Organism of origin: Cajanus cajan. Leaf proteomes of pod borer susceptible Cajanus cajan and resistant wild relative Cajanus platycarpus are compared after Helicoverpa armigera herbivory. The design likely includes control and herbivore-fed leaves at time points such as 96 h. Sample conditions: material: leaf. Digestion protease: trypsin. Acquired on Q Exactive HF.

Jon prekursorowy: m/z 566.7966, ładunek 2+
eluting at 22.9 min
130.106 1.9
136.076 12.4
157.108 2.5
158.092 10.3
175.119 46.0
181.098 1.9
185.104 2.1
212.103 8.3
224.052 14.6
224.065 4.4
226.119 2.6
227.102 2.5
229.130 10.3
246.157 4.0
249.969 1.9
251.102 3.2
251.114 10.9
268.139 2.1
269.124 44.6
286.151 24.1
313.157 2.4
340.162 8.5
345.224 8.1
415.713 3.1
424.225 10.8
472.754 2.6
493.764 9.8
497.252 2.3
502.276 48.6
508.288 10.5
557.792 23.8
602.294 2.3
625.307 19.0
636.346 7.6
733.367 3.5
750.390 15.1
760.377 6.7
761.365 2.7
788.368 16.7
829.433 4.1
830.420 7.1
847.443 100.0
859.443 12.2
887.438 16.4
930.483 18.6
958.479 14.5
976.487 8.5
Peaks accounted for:
* 136.076 = immonium Y
* 157.108 = y1-H2O
* 158.092 = y1-NH3
* 175.119 = y1
* 212.103 = int PN
* 229.130 = y2-NH3
* 246.157 = y2
* 268.139 = b2-H2O
* 269.124 = b2-NH3
* 286.151 = b2
* 313.157 = b5++
* 340.162 = int PNQ
* 345.224 = y3
* 415.713 = y7-NH3++
* 424.225 = y7++
* 493.764 = y8-NH3++
* 497.252 = b4
* 502.276 = y8++
* 508.288 = y4
* 557.792 = prec-H2O++
* 602.294 = int PNQYV
* 625.307 = b5
* 636.346 = y5
* 733.367 = y6-NH3
* 750.390 = y6
* 760.377 = a6
* 788.368 = b6
* 830.420 = y7-NH3
* 847.443 = y7
* 859.443 = a7
* 887.438 = b7
* 930.483 = a8
* 958.479 = b8
Proposed sequence: ERPNQYVAR (confidence 99%)
Modified residues: none; Monoisotopic mass: 1131.5785 Da; Error: +0.1 ppm; Intensity explained: 89%; Bonds covered: 8 of 8; Organism: Cajanus cajan